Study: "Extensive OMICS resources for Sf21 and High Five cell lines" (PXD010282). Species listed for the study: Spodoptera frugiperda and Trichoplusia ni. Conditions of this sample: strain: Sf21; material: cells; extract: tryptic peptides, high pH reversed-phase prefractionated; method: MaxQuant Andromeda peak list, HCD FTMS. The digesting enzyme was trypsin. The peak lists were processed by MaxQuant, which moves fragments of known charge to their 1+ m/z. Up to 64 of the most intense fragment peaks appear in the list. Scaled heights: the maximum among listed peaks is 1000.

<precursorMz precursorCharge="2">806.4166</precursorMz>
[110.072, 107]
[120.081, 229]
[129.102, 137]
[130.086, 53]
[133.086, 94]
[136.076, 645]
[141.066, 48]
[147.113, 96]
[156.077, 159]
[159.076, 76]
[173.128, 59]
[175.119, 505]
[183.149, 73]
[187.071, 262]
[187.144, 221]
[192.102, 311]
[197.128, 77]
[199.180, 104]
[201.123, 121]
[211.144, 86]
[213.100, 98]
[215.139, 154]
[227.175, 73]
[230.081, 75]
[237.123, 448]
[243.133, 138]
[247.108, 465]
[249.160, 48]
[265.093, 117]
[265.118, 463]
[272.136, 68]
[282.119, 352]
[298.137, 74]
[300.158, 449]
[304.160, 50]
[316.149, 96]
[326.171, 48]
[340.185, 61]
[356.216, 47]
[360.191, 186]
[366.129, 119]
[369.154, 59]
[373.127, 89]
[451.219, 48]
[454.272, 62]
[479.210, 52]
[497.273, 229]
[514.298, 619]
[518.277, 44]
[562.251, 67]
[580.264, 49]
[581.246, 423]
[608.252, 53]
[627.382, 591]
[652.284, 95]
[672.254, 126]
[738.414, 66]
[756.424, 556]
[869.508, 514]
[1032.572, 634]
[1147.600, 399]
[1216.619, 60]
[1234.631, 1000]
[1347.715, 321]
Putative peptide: YTISDYLELPIER
Chance of being right: 0.99
Modified residues: none
Theoretical neutral mass: 1610.8192 Da
Precursor error: -0.3 ppm
Bond coverage: 10 of 12
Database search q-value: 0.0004
Taxon: Spodoptera frugiperda
Order not shown by the fragments: Y1-T2, P10-I11
Marked peaks:
136.076: immonium Y
173.128: int. IS-CO
175.119: y1
183.149: int. LP-CO
187.144: int. TI-CO
197.128: int. TI-H2O
201.123: int. IS
211.144: int. LP
215.139: int. TI
237.123: a2
243.133: int. LE
247.108: b2-H2O
265.118: b2
304.160: y2
316.149: int. ISD
340.185: int. ELP
356.216: int. LEL
360.191: b3-H2O
366.129: int. SDY
479.210: int. ISDY
497.273: y4-NH3
514.298: y4
562.251: b5-H2O
580.264: b5
627.382: y5
738.414: y6-H2O
756.424: y6
869.508: y7
1032.572: y8
1147.600: y9
1216.619: y10-H2O
1234.631: y10
1347.715: y11